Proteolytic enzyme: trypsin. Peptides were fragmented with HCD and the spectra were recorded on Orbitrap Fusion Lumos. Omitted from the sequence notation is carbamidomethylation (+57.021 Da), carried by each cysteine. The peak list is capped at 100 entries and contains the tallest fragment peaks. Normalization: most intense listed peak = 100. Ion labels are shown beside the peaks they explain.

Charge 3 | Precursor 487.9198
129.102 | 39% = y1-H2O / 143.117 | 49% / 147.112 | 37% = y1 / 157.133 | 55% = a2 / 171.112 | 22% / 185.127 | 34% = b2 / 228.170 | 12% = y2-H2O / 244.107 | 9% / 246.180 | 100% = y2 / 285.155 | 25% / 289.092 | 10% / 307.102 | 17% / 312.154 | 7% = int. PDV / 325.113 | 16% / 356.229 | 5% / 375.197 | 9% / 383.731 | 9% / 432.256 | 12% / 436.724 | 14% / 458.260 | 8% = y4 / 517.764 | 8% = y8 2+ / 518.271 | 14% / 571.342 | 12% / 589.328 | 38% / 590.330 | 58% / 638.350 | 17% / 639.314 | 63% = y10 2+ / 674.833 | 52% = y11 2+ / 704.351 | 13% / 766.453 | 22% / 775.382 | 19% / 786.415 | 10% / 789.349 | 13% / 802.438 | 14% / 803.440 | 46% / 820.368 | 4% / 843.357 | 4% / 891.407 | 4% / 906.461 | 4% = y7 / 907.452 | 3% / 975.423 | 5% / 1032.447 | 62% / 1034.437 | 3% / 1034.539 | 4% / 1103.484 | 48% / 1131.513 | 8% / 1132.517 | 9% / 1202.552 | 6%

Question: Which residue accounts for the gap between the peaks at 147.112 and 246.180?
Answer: Measured gap 99.068 versus residue mass 99.068: a match to valine (V).

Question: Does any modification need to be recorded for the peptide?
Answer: No, none to report.

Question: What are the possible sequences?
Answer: LAGWQERYPDVK
Estimated confidence: 0.99

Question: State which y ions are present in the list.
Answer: y1, y2, y4, y7, y8, y10 and y11.

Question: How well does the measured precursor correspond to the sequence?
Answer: The theoretical value, m/z 487.9210, yields a relative error of -2.5 ppm.

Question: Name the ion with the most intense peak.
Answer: At m/z 246.180: y2, corresponding to the last 2 residues (VK), charge 1+.

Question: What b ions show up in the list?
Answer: b2.